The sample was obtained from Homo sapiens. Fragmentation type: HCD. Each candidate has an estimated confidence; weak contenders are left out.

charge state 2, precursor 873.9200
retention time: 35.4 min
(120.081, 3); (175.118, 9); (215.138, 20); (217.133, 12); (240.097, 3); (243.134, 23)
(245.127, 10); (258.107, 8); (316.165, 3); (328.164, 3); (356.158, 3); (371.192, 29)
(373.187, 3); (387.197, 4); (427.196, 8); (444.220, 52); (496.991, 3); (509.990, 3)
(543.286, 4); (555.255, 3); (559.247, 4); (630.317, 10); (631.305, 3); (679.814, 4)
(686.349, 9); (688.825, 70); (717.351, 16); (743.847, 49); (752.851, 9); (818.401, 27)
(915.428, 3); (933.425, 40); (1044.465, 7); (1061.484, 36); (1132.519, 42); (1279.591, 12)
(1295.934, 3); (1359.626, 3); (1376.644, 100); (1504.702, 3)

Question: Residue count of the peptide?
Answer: Residue count: 16.

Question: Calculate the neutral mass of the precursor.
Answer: The expression (m/z − 1.00728) × 2 evaluates to 1745.825 Da.

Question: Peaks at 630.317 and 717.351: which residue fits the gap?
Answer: The gap equals 87.034 and corresponds to serine (S), which has a residue mass of 87.032.

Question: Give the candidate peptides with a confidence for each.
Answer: {"LEQPFAQDTSSVGPDR": 0.99}

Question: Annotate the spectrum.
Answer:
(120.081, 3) immonium F; (175.118, 9) y(1); (215.138, 20) a(2); (217.133, 12) PF-CO internal; (240.097, 3) EQ-H2O internal; (243.134, 23) b(2)
(245.127, 10) PF internal; (258.107, 8) EQ internal; (316.165, 3) PFA internal; (328.164, 3) ?; (356.158, 3) ?; (371.192, 29) b(3)
(373.187, 3) QPF internal; (387.197, 4) y(3); (427.196, 8) y(4)-NH3; (444.220, 52) y(4); (496.991, 3) ?; (509.990, 3) ?
(543.286, 4) y(5); (555.255, 3) ?; (559.247, 4) PFAQD internal; (630.317, 10) y(6); (631.305, 3) ?; (679.814, 4) y(13)-H2O++
(686.349, 9) b(6); (688.825, 70) y(13)++; (717.351, 16) y(7); (743.847, 49) y(14)-H2O++; (752.851, 9) y(14)++; (818.401, 27) y(8)
(915.428, 3) ?; (933.425, 40) y(9); (1044.465, 7) y(10)-NH3; (1061.484, 36) y(10); (1132.519, 42) y(11); (1279.591, 12) y(12)
(1295.934, 3) ?; (1359.626, 3) y(13)-NH3; (1376.644, 100) y(13); (1504.702, 3) y(14)

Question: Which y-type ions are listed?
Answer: y1, y3, y4, y5, y6, y7, y8, y9, y10, y11, y12, y13 and y14.

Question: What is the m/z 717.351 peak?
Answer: m/z: 717.351 | Ion: y(7) | Description: the last 7 residues (SSVGPDR), charge 1+

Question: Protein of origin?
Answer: Scaffold attachment factor B1 (SAFB, Q15424), residues 237 to 252; it is shared, with other genes numbering 1.

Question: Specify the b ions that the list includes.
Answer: b2, b3 and b6.